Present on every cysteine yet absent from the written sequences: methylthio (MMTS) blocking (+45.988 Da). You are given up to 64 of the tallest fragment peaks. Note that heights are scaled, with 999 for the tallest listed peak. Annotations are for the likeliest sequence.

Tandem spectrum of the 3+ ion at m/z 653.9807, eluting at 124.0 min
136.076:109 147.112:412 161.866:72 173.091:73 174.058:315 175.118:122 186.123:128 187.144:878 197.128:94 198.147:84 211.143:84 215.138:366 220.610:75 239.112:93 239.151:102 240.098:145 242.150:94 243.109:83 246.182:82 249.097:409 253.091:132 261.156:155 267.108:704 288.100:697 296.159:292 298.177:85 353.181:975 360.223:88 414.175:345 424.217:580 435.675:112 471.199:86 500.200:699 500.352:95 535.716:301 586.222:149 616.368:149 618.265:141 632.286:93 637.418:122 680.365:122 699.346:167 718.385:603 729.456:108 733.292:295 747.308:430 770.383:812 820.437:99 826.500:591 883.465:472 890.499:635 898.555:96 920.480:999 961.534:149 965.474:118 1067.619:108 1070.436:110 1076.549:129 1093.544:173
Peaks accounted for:
147.11	y1
215.14	y4-NH3^2
239.11	a2
246.18	y2
249.10	b2-H2O
267.11	b2
298.18	internal PLS
414.18	b3
471.20	internal FADH
500.20	b8^2
535.72	b9^2
616.37	y6-CH4SO
632.29	b5
680.37	y6
747.31	b6
826.50	y8-CH4SO
890.50	y8
961.53	y9
1070.44	b9
1076.55	y10
Top hit: (+42.01)-SHFFADHDAPLSM(+15.99)LSVK (99%)
Modified residues: acetylation on the N-terminus and oxidation on M13
Matched intensity: 37%
Bond coverage: 10 of 16
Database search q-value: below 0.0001
Protein: Probable dipeptidyl peptidase 3 (YOL057W, Q08225)
Location: 2-18
Species: Saccharomyces cerevisiae
Precursor neutral mass: 1958.920 Da
Order not fixed by the main ion series: S1-H2, F4-A5, P10-L11, S12-S15

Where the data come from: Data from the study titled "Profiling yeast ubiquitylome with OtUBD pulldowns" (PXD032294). The sample originates from Saccharomyces cerevisiae. Yeast grown in YPD to mid-log phase and lysed by cryogrinding with NEM. Lysate was native or urea-denatured, then pulled down with OtUBD or control resin and eluted with glycine pH 2.5. Proteins were MMTS-alkylated, trypsin-digested and analysed by LC-MS/MS on a Q Exactive. The sample: material: whole cell lysate, affinity pulldown eluate; medium: YPD; time: mid-exponential phase. Digestion of the proteins employed trypsin. The mass spectrometer used for acquisition was Q Exactive.